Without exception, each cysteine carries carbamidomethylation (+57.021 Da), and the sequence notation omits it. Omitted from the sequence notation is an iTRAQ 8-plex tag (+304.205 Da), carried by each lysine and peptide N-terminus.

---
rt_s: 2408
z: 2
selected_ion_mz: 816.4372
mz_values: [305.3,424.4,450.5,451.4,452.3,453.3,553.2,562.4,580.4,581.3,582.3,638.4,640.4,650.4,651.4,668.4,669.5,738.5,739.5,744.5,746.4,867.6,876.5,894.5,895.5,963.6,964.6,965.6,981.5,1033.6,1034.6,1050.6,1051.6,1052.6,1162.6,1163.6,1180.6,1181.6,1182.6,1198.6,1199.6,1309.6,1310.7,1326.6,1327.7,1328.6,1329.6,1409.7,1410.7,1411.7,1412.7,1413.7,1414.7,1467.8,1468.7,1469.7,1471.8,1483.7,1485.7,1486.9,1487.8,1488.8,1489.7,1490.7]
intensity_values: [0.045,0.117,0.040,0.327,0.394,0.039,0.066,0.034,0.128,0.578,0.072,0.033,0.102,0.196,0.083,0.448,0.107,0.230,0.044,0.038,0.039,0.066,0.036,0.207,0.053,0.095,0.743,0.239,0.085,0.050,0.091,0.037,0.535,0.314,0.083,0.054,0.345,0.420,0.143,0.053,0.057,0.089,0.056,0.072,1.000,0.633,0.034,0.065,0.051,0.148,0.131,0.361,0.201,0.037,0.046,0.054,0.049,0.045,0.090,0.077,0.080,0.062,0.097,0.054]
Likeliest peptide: FESPESAEK 99%
Modifications: only the fixed ones | Chemical formula: C58[13C]14H114N16[15N]2O24 | Precursor error: -4.0 ppm | Intensity explained: 59% | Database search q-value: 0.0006 | Precursor neutral mass: 1630.860 Da | Stretches of unproven order: none
Peak annotations:
a(1): 424.4
y(1): 451.4
b(1): 452.3
b(1) isotope: 453.3
a(2): 553.2
y(2)-H2O: 562.4
y(2): 580.4
b(2): 581.3
b(2) isotope: 582.3
a(3): 640.4
b(3)-H2O: 650.4
y(3): 651.4
b(3): 668.4
b(3) isotope: 669.5
y(4): 738.5
y(4) isotope: 739.5
y(5): 867.6
b(5)-H2O: 876.5
b(5): 894.5
b(5) isotope: 895.5
b(6)-H2O: 963.6
y(6): 964.6
y(6) isotope: 965.6
b(6): 981.5
y(7)-H2O: 1033.6
b(7)-H2O or y(7)-NH3: 1034.6
y(7): 1051.6
y(8)-H2O: 1162.6
y(8): 1180.6
b(8): 1181.6
b(8) isotope: 1182.6

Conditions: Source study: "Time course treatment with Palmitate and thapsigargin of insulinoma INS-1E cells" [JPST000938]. Sample source (organism): Rattus rattus. Sample conditions: material: INS-1E insulinoma cells; strain: INS-1E. Digestion: trypsin. Mass spectrometer LTQ Orbitrap Velos, fragmentation CID. Fragments were measured at unit resolution, so match them within 0.5 m/z.